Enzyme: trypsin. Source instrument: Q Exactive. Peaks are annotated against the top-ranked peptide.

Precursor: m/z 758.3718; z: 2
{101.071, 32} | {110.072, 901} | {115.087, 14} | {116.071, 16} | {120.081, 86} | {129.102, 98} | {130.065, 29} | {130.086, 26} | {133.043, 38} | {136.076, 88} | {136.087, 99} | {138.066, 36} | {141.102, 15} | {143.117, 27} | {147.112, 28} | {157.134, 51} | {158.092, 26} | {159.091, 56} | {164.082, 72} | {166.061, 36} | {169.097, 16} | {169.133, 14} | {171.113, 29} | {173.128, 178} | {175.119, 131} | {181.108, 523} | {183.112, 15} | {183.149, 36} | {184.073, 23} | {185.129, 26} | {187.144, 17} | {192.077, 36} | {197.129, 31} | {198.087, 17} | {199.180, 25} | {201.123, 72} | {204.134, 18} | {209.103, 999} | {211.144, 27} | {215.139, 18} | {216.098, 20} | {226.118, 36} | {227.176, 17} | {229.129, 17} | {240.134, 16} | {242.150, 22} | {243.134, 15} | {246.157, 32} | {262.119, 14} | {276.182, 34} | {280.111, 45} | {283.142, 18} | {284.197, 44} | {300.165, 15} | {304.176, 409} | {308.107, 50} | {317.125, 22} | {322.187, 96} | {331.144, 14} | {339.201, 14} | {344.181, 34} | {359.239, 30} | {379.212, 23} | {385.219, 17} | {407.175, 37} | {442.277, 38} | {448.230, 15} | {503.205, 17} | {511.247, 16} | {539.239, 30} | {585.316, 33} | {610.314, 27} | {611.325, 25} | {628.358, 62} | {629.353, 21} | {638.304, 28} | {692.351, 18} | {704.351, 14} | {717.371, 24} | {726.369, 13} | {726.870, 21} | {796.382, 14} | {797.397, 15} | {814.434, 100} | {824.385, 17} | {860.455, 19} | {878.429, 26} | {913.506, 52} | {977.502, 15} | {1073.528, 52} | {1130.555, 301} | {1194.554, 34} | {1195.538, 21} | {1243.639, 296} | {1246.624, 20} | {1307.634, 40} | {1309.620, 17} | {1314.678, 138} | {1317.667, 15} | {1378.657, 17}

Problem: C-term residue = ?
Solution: Arginine, symbol R.

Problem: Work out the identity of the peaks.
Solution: 110.072: imm(H), 133.043: imm(C(cam)), 143.117: internal IG-CO, 157.134: internal AI-CO, 158.092: y1-NH3, 159.091: imm(W), 171.113: internal IG, 175.119: y1, 181.108: a2, 185.129: internal AI, 209.103: b2, 229.129: y2-NH3, 242.150: internal AIG, 246.157: y2, 304.176: b3-H2O, 317.125: internal GC[Carbamidomethyl]V, 322.187: b3, 331.144: internal IGC[Carbamidomethyl], 359.239: y3, 379.212: b4, 442.277: y4-CH4SO, 503.205: internal GC[Carbamidomethyl]VW, 511.247: a5, 539.239: b5, 610.314: a6, 628.358: y5-CH4SO, 638.304: b6, 692.351: y5, 726.369: prec-CH4SO++, 726.870: prec-CH4SO++ 13C, 814.434: y6-CH4SO, 824.385: b7, 878.429: y6, 913.506: y7-CH4SO, 977.502: y7, 1073.528: y8-CH4SO, 1130.555: y9-CH4SO, 1194.554: y9, 1243.639: y10-CH4SO, 1307.634: y10, 1314.678: y11-CH4SO

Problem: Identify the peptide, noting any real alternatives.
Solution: HAIGC[Carbamidomethyl]VWWM[Oxidation]LAR
Confidence: 0.99

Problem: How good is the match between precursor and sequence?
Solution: +1.0 ppm, based on a calculated m/z of 758.3710.